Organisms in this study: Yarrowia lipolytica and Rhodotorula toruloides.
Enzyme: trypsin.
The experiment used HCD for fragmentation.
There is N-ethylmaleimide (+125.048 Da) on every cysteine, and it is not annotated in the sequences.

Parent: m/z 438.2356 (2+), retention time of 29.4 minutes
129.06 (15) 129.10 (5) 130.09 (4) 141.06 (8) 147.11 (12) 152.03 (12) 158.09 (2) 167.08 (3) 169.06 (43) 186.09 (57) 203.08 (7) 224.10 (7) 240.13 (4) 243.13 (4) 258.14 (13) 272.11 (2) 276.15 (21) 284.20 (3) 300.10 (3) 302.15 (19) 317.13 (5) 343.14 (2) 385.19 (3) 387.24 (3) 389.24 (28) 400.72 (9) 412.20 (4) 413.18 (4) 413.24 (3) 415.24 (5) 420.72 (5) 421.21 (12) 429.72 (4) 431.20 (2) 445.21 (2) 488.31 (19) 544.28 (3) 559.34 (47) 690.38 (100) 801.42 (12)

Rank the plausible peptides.
#1 GQMAVIEK (almost certain, 99%)

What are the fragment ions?
129.10	y1-H2O
130.09	y1-NH3
147.11	y1
158.09	a2
169.06	b2-NH3
186.09	b2
203.08	internal-MA
243.13	internal-IE
258.14	y2-H2O
276.15	y2
284.20	internal-AVI
300.10	b3-NH3
302.15	internal-MAV
317.13	b3
389.24	y3
400.72	y7-H2O^2+
413.24	internal-AVIE
415.24	internal-MAVI
429.72	parent-NH3^2+
488.31	y4
559.34	y5
690.38	y6
801.42	y7-NH3

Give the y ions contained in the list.
y1, y2, y3, y4, y5 and y6.

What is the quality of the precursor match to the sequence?
Referenced to the computed m/z of 438.2364, the error is -1.8 ppm.

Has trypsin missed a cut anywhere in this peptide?
None were missed.